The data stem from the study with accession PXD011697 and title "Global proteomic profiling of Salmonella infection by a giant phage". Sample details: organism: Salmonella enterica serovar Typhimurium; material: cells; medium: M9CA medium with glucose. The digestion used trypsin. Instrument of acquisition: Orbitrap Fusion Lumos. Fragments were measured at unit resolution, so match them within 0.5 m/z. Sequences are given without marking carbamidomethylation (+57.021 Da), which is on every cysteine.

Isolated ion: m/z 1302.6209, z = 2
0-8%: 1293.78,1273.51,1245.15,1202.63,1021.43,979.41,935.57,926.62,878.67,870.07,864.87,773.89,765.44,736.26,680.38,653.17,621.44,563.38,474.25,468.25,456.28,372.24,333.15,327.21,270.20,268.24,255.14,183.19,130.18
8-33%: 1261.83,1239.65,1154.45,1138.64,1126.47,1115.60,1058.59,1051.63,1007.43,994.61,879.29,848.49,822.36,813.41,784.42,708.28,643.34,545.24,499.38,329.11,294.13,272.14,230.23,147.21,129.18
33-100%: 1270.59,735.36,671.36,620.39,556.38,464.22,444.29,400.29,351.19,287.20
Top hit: DRGDTYNGQFFTSGPLIDGVLGM[Oxidation]K
ID confidence: very high
Other contenders: none close
Modified residues: oxidation on M23
Backbone bonds with an ion: 21 of 23
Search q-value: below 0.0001
Measured neutral mass: 2603.227 Da
Residues whose order the peaks leave open: F11-T12, P15-L16
Peaks accounted for:
y1: 147.21
y2: 294.13
y3: 351.19
y4: 464.22
y5: 563.38
y6: 620.39
y7: 735.36
y8: 848.49
y10: 1058.59
y11: 1115.60
y12: 1202.63
y21++: 1138.64
y23++: 1245.15
b2: 272.14
b3: 329.11
b4: 444.29
b5: 545.24
b6: 708.28
b7: 822.36
b8: 879.29
b9: 1007.43
b10: 1154.45
b14++: 773.89
b17++: 935.57
y1-H2O: 129.18
y3-H2O: 333.15
y13-H2O++: 643.34
b2-NH3: 255.14
a6: 680.38
a9: 979.41
a10: 1126.47
a11: 1273.51
precursor-H2O++: 1293.78
y6 isotope: 621.44
y7 isotope: 736.26